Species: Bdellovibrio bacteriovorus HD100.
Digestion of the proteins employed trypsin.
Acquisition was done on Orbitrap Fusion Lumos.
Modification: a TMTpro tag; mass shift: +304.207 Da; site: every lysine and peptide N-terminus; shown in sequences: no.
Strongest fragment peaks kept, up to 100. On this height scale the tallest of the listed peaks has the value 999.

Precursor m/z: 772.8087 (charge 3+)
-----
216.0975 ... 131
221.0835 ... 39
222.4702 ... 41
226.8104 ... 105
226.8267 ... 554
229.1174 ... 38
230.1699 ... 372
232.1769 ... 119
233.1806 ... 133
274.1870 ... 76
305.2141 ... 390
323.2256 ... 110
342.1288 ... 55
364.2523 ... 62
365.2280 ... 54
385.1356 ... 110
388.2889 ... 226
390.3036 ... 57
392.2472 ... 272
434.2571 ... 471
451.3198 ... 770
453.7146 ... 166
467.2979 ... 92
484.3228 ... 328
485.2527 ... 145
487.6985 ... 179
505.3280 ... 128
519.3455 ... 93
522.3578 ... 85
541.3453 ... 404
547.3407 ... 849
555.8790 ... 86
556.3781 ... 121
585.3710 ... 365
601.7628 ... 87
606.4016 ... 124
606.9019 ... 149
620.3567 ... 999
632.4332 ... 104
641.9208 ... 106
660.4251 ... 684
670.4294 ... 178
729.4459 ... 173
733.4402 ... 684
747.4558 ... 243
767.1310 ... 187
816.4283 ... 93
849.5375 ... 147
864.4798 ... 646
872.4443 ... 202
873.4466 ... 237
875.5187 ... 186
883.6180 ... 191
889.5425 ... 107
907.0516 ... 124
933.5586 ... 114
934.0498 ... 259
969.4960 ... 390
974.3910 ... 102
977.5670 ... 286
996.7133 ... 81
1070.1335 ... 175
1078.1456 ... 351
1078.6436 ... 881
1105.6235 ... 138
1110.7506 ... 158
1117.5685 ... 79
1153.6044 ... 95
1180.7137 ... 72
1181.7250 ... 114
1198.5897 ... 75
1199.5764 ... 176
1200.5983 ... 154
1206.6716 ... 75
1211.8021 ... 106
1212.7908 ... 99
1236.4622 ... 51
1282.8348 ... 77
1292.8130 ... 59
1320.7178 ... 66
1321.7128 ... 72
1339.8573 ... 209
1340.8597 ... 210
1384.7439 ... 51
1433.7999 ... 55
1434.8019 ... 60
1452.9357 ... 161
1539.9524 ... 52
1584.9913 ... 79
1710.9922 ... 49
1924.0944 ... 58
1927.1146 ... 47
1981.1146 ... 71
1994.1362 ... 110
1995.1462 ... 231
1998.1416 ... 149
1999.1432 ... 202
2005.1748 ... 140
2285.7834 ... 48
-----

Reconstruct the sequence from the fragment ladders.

The precursor at m/z 772.8087, charge 3+, has a neutral mass of 2315.404 Da.

y fragments, read from the C-terminus, starting with one water and one proton (19.018):
y1 451.3198: +432.3020 = K(+304.21)
y2 883.6180: +432.2982 = K(+304.21)
y3 996.7133: +113.0953 = L/I
y4 1110.7506: +114.0373 = N
y5 1211.8021: +101.0515 = T
y6 1282.8348: +71.0327 = A
y7 1339.8573: +57.0225 = G
y8 1452.9357: +113.0784 = L/I
Whole peptide (MH+) minus the last y ion: 863.48 = a stretch that the mass alone does not identify

b ladder, starting at 1.007 for a proton, read from the N-terminus:
b1 392.2472: +391.2399 = S with the terminal +304.21
b2 505.3280: +113.0808 = L/I
b3 620.3567: +115.0287 = D
b4 733.4402: +113.0835 = L/I
b5 864.4798: +131.0396 = M
b6 977.5670: +113.0872 = L/I
b? 1105.6235: +128.0565 = a gap that fits Q, or A + G (order open)
b? 1206.6716: +101.0481 = T
b? 1320.7178: +114.0462 = N
b? 1433.7999: +113.0821 = L/I
Final b -> MH+ less water: 864.60 = a mass that would fit K(+304.21) + K(+304.21)

Match = SLDLMLGATNLKK, mass (calc.) = 2315.407 Da. Note that the steps do not separate L from I.

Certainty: 0.99
Labelled peaks: b3 at 620.3567 | y1 at 451.3198 | b4 at 733.4402 | b5 at 864.4798 | whole tag at 305.2141 | b6 at 977.5670 | b1 at 392.2472 | y7 isotope at 1340.8597 | y7 at 1339.8573 | y2 at 883.6180 | parent-NH3(3+) at 767.1310 | y7(2+) at 670.4294 | y8 at 1452.9357 | y4 at 1110.7506 | y5(2+) isotope at 606.9019 | b8 at 1105.6235 | b2 at 505.3280 | y5(2+) at 606.4016 | b12(2+) at 933.5586 | y6(2+) at 641.9208 | y5 at 1211.8021 | y4(2+) at 555.8790 | y3 at 996.7133 | y6 at 1282.8348 | b9 at 1206.6716 | b10 isotope at 1321.7128 | b10 at 1320.7178 | a1 at 364.2523 | b11 isotope at 1434.8019 | b11 at 1433.7999